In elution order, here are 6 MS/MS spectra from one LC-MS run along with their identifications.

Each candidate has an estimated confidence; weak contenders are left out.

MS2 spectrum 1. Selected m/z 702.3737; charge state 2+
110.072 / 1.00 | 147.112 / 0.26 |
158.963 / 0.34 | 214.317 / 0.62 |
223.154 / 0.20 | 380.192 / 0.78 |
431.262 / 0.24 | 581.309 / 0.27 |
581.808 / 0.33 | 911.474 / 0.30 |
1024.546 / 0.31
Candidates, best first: {"IEHLQNTHGNLK": "90%"}
Modified residues: none
Share of listed intensity explained: 75%
Backbone bonds with an ion: 5 of 11
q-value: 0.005
Protein: C1q domain-containing protein (DPMN_162616, A0A9D4IUK5)
Order not fixed by the main ion series: I1-E2, Q5-H8, G9-L11
Peak identities:
110.072 / 1.00 "Imm-H" | 147.112 / 0.26 "y1" |
158.963 / 0.34 "n/a" | 214.317 / 0.62 "n/a" |
223.154 / 0.20 "n/a" | 380.192 / 0.78 "b3" |
431.262 / 0.24 "y4" | 581.309 / 0.27 "y10 2+" |
581.808 / 0.33 "y10 2+ isotope" | 911.474 / 0.30 "y8" |
1024.546 / 0.31 "y9"

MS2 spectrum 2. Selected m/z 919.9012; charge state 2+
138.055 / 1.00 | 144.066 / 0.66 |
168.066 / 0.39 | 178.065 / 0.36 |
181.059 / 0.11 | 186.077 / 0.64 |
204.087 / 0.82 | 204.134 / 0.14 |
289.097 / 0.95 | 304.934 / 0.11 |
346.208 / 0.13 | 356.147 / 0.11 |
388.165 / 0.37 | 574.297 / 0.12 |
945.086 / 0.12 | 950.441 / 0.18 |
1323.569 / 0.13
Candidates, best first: {"C[+57.0215]QVQNC[+57.0215]VTM[+15.9949]QNNAAGK": "90%"}
Modified residues: carbamidomethylation on C1, carbamidomethylation on C6 and oxidation on M9
Share of listed intensity explained: 32%
Backbone bonds with an ion: 7 of 15
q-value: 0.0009
Protein: Sushi domain-containing protein (DPMN_100300, A0A9D4LH93)
Order not fixed by the main ion series: C1-Q2, N5-V7, T8-Q10, G15-K16
Peak identities:
138.055 / 1.00 "n/a" | 144.066 / 0.66 "n/a" |
168.066 / 0.39 "n/a" | 178.065 / 0.36 "n/a" |
181.059 / 0.11 "n/a" | 186.077 / 0.64 "n/a" |
204.087 / 0.82 "n/a" | 204.134 / 0.14 "y2" |
289.097 / 0.95 "b2" | 304.934 / 0.11 "n/a" |
346.208 / 0.13 "y4" | 356.147 / 0.11 "n/a" |
388.165 / 0.37 "b3" | 574.297 / 0.12 "y6" |
945.086 / 0.12 "n/a" | 950.441 / 0.18 "y9" |
1323.569 / 0.13 "y12"

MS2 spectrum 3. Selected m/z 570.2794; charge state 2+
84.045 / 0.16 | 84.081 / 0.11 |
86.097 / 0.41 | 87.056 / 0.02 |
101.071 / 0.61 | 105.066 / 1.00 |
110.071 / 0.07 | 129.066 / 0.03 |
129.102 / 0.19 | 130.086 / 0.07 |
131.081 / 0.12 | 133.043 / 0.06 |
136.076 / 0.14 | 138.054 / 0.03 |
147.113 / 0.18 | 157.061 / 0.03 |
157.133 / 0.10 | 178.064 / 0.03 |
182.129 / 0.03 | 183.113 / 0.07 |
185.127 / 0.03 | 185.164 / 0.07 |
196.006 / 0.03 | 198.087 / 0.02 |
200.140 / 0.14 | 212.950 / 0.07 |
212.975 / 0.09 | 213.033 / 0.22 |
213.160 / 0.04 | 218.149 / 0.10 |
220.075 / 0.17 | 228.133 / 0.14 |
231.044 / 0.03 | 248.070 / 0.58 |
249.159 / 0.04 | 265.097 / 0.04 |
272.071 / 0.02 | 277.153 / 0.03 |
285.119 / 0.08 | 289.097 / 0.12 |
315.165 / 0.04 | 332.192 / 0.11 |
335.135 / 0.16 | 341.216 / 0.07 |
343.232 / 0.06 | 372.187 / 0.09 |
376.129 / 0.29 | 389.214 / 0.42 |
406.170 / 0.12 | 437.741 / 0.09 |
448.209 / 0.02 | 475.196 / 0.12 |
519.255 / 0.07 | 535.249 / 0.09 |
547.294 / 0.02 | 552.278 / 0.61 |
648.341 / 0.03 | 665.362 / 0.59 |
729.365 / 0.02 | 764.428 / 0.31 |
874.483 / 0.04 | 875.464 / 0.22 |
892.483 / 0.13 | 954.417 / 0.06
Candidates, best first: {"SC[+57.0215]QVIYGNAK": "99%"}
Modified residues: carbamidomethylation on C2
Share of listed intensity explained: 73%
Backbone bonds with an ion: 8 of 9
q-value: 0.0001
Protein: Metalloendopeptidase (DPMN_149958, A0A9D4FCS7)
Order not fixed by the main ion series: S1-C2
Peak identities:
84.045 / 0.16 "Imm-Q-NH3" | 84.081 / 0.11 "Imm-K-NH3" |
86.097 / 0.41 "Imm-L/I" | 87.056 / 0.02 "Imm-N" |
101.071 / 0.61 "Imm-Q" | 105.066 / 1.00 "n/a" |
110.071 / 0.07 "n/a" | 129.066 / 0.03 "n/a" |
129.102 / 0.19 "y1-H2O" | 130.086 / 0.07 "y1-NH3" |
131.081 / 0.12 "n/a" | 133.043 / 0.06 "Imm-C(cam)" |
136.076 / 0.14 "Imm-Y" | 138.054 / 0.03 "n/a" |
147.113 / 0.18 "y1" | 157.061 / 0.03 "n/a" |
157.133 / 0.10 "n/a" | 178.064 / 0.03 "n/a" |
182.129 / 0.03 "n/a" | 183.113 / 0.07 "n/a" |
185.127 / 0.03 "n/a" | 185.164 / 0.07 "int(VI-CO)" |
196.006 / 0.03 "n/a" | 198.087 / 0.02 "n/a" |
200.140 / 0.14 "y2-H2O" | 212.950 / 0.07 "n/a" |
212.975 / 0.09 "n/a" | 213.033 / 0.22 "n/a" |
213.160 / 0.04 "int(VI)" | 218.149 / 0.10 "y2" |
220.075 / 0.17 "a2" | 228.133 / 0.14 "int(QV)" |
231.044 / 0.03 "n/a" | 248.070 / 0.58 "b2" |
249.159 / 0.04 "int(IY-CO)" | 265.097 / 0.04 "n/a" |
272.071 / 0.02 "n/a" | 277.153 / 0.03 "int(IY)" |
285.119 / 0.08 "n/a" | 289.097 / 0.12 "int(C[+57.0215]Q)" |
315.165 / 0.04 "y3-NH3" | 332.192 / 0.11 "y3" |
335.135 / 0.16 "int(YGN)" | 341.216 / 0.07 "int(QVI)" |
343.232 / 0.06 "n/a" | 372.187 / 0.09 "y4-NH3" |
376.129 / 0.29 "b3" | 389.214 / 0.42 "y4" |
406.170 / 0.12 "int(YGNA)" | 437.741 / 0.09 "n/a" |
448.209 / 0.02 "n/a" | 475.196 / 0.12 "b4" |
519.255 / 0.07 "n/a" | 535.249 / 0.09 "y5-NH3" |
547.294 / 0.02 "n/a" | 552.278 / 0.61 "y5" |
648.341 / 0.03 "y6-NH3" | 665.362 / 0.59 "y6" |
729.365 / 0.02 "n/a" | 764.428 / 0.31 "y7" |
874.483 / 0.04 "n/a" | 875.464 / 0.22 "y8-NH3" |
892.483 / 0.13 "y8" | 954.417 / 0.06 "n/a"

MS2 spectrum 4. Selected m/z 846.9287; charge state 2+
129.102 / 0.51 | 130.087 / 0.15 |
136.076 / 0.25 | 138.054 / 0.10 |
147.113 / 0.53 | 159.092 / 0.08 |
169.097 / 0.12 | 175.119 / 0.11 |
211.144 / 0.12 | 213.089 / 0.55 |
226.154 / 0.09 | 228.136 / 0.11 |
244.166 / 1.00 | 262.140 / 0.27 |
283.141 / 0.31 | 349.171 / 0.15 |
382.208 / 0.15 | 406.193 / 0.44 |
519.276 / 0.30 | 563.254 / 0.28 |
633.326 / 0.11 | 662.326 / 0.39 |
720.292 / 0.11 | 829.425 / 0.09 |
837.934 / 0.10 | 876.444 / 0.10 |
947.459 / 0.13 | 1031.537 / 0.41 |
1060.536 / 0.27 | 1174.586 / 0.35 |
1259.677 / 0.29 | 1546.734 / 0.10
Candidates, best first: {"GGRYEVPSTLNLGSDK": "99%"}
Modified residues: none
Share of listed intensity explained: 59%
Backbone bonds with an ion: 9 of 15
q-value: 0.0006
Protein: Maltase (DPMN_083432, A0A9D3Y8W0)
Order not fixed by the main ion series: G1-E5, P7-T9
Peak identities:
129.102 / 0.51 "y1-H2O" | 130.087 / 0.15 "y1-NH3" |
136.076 / 0.25 "Imm-Y" | 138.054 / 0.10 "n/a" |
147.113 / 0.53 "y1" | 159.092 / 0.08 "n/a" |
169.097 / 0.12 "n/a" | 175.119 / 0.11 "n/a" |
211.144 / 0.12 "n/a" | 213.089 / 0.55 "n/a" |
226.154 / 0.09 "n/a" | 228.136 / 0.11 "int(LN)" |
244.166 / 1.00 "n/a" | 262.140 / 0.27 "y2" |
283.141 / 0.31 "n/a" | 349.171 / 0.15 "y3" |
382.208 / 0.15 "n/a" | 406.193 / 0.44 "y4" |
519.276 / 0.30 "y5" | 563.254 / 0.28 "b5" |
633.326 / 0.11 "y6" | 662.326 / 0.39 "b6" |
720.292 / 0.11 "n/a" | 829.425 / 0.09 "n/a" |
837.934 / 0.10 "precursor-H2O 2+" | 876.444 / 0.10 "n/a" |
947.459 / 0.13 "b9" | 1031.537 / 0.41 "y10" |
1060.536 / 0.27 "b10" | 1174.586 / 0.35 "b11" |
1259.677 / 0.29 "n/a" | 1546.734 / 0.10 "n/a"

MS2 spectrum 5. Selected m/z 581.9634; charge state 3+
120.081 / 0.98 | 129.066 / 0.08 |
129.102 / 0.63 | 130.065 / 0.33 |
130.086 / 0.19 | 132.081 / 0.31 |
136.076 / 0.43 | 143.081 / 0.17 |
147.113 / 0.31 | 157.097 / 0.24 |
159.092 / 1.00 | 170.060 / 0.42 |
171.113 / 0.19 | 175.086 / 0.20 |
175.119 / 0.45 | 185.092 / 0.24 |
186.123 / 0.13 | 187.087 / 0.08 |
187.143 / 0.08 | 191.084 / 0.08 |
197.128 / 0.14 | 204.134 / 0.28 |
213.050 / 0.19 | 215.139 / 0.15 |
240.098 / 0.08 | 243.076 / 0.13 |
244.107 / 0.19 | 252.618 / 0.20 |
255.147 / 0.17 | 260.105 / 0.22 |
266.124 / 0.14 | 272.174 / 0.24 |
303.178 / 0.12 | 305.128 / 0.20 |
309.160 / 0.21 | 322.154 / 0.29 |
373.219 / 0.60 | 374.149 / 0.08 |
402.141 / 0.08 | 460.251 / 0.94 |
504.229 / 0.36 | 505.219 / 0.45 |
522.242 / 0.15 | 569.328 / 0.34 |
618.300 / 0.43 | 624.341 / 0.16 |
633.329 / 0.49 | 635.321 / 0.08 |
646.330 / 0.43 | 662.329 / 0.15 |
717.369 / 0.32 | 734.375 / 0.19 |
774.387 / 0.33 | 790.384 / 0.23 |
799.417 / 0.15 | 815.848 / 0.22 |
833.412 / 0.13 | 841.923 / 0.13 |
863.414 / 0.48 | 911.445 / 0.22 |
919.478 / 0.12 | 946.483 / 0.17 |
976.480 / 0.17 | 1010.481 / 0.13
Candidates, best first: {"QQQHLVFETPM[+15.9949]LEK": "99%"}
Modified residues: oxidation on M11
Share of listed intensity explained: 38%
Backbone bonds with an ion: 7 of 13
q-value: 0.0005
Protein: VWFD domain-containing protein (DPMN_105036, A0A9D4H8U5)
Order not fixed by the main ion series: Q1-H4, P10-E13
Peak identities:
120.081 / 0.98 "Imm-F" | 129.066 / 0.08 "n/a" |
129.102 / 0.63 "y1-H2O" | 130.065 / 0.33 "n/a" |
130.086 / 0.19 "y1-NH3" | 132.081 / 0.31 "n/a" |
136.076 / 0.43 "n/a" | 143.081 / 0.17 "n/a" |
147.113 / 0.31 "y1" | 157.097 / 0.24 "n/a" |
159.092 / 1.00 "n/a" | 170.060 / 0.42 "n/a" |
171.113 / 0.19 "n/a" | 175.086 / 0.20 "n/a" |
175.119 / 0.45 "n/a" | 185.092 / 0.24 "n/a" |
186.123 / 0.13 "n/a" | 187.087 / 0.08 "n/a" |
187.143 / 0.08 "n/a" | 191.084 / 0.08 "n/a" |
197.128 / 0.14 "n/a" | 204.134 / 0.28 "n/a" |
213.050 / 0.19 "n/a" | 215.139 / 0.15 "n/a" |
240.098 / 0.08 "b2-NH3" | 243.076 / 0.13 "n/a" |
244.107 / 0.19 "n/a" | 252.618 / 0.20 "b4-H2O 2+" |
255.147 / 0.17 "n/a" | 260.105 / 0.22 "n/a" |
266.124 / 0.14 "n/a" | 272.174 / 0.24 "n/a" |
303.178 / 0.12 "n/a" | 305.128 / 0.20 "n/a" |
309.160 / 0.21 "b5-H2O 2+" | 322.154 / 0.29 "n/a" |
373.219 / 0.60 "n/a" | 374.149 / 0.08 "n/a" |
402.141 / 0.08 "n/a" | 460.251 / 0.94 "n/a" |
504.229 / 0.36 "b4-H2O" | 505.219 / 0.45 "b4-NH3" |
522.242 / 0.15 "b4" | 569.328 / 0.34 "y5-CH4SO" |
618.300 / 0.43 "b5-NH3" | 624.341 / 0.16 "n/a" |
633.329 / 0.49 "y5" | 635.321 / 0.08 "b5" |
646.330 / 0.43 "n/a" | 662.329 / 0.15 "n/a" |
717.369 / 0.32 "b6-NH3" | 734.375 / 0.19 "y6" |
774.387 / 0.33 "n/a" | 790.384 / 0.23 "b13-H2O 2+" |
799.417 / 0.15 "y13-H2O 2+" | 815.848 / 0.22 "n/a" |
833.412 / 0.13 "n/a" | 841.923 / 0.13 "n/a" |
863.414 / 0.48 "y7" | 911.445 / 0.22 "n/a" |
919.478 / 0.12 "n/a" | 946.483 / 0.17 "y8-CH4SO" |
976.480 / 0.17 "n/a" | 1010.481 / 0.13 "y8"

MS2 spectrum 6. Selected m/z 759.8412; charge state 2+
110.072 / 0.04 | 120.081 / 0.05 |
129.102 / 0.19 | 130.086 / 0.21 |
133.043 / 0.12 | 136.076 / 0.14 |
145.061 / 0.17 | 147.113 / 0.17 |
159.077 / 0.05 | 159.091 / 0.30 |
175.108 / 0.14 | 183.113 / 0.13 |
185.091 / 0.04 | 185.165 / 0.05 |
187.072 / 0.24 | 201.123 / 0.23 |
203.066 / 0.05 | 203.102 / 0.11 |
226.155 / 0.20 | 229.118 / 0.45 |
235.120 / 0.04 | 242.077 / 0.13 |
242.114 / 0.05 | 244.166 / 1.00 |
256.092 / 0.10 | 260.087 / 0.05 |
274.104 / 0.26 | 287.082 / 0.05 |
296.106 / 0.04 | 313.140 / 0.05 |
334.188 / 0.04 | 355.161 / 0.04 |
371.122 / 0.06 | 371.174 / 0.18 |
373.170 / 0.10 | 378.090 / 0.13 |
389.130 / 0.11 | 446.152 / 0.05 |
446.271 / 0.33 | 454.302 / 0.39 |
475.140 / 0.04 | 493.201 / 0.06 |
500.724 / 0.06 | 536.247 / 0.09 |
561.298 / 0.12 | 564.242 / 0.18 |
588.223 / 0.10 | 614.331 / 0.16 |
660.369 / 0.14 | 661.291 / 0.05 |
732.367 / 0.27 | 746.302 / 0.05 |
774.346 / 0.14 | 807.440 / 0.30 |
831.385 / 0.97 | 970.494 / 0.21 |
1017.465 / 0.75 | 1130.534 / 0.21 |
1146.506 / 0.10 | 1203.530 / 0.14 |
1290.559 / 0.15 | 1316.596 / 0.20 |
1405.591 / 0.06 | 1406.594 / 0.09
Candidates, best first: {"LDSGEWGC[+57.0215]C[+57.0215]PLPK": "99%"}
Modified residues: carbamidomethylation on C8 and carbamidomethylation on C9
Share of listed intensity explained: 67%
Backbone bonds with an ion: 10 of 12
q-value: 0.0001
Protein: Granulins domain-containing protein (DPMN_059675, A0A9D4C4F7)
Order not fixed by the main ion series: G7-C8, P10-L11
Peak identities:
110.072 / 0.04 "n/a" | 120.081 / 0.05 "n/a" |
129.102 / 0.19 "y1-H2O" | 130.086 / 0.21 "y1-NH3" |
133.043 / 0.12 "Imm-C(cam)" | 136.076 / 0.14 "n/a" |
145.061 / 0.17 "int(SG)" | 147.113 / 0.17 "y1" |
159.077 / 0.05 "int(GE-CO)" | 159.091 / 0.30 "Imm-W" |
175.108 / 0.14 "n/a" | 183.113 / 0.13 "n/a" |
185.091 / 0.04 "n/a" | 185.165 / 0.05 "n/a" |
187.072 / 0.24 "int(GE)" | 201.123 / 0.23 "a2" |
203.066 / 0.05 "int(DS)" | 203.102 / 0.11 "n/a" |
226.155 / 0.20 "y2-H2O" | 229.118 / 0.45 "b2" |
235.120 / 0.04 "n/a" | 242.077 / 0.13 "int(DSG-H2O)" |
242.114 / 0.05 "n/a" | 244.166 / 1.00 "y2" |
256.092 / 0.10 "int(SGE-H2O)" | 260.087 / 0.05 "int(DSG)" |
274.104 / 0.26 "int(SGE)" | 287.082 / 0.05 "n/a" |
296.106 / 0.04 "n/a" | 313.140 / 0.05 "n/a" |
334.188 / 0.04 "n/a" | 355.161 / 0.04 "b4-H2O" |
371.122 / 0.06 "n/a" | 371.174 / 0.18 "int(C[+57.0215]PL)" |
373.170 / 0.10 "b4" | 378.090 / 0.13 "int(GC[+57.0215]C[+57.0215])" |
389.130 / 0.11 "int(DSGE)" | 446.152 / 0.05 "n/a" |
446.271 / 0.33 "n/a" | 454.302 / 0.39 "y4" |
475.140 / 0.04 "int(GC[+57.0215]C[+57.0215]P)" | 493.201 / 0.06 "n/a" |
500.724 / 0.06 "y8-NH3 2+" | 536.247 / 0.09 "n/a" |
561.298 / 0.12 "n/a" | 564.242 / 0.18 "n/a" |
588.223 / 0.10 "n/a" | 614.331 / 0.16 "y5" |
660.369 / 0.14 "n/a" | 661.291 / 0.05 "n/a" |
732.367 / 0.27 "n/a" | 746.302 / 0.05 "n/a" |
774.346 / 0.14 "n/a" | 807.440 / 0.30 "n/a" |
831.385 / 0.97 "y7" | 970.494 / 0.21 "n/a" |
1017.465 / 0.75 "y8" | 1130.534 / 0.21 "n/a" |
1146.506 / 0.10 "y9" | 1203.530 / 0.14 "y10" |
1290.559 / 0.15 "y11" | 1316.596 / 0.20 "n/a" |
1405.591 / 0.06 "y12" | 1406.594 / 0.09 "y12 isotope"

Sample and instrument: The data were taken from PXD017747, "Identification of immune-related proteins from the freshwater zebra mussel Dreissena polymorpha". The biological source of the sample is Dreissena polymorpha. Peptides were generated by digestion with trypsin. Mass spectrometer: Q Exactive HF.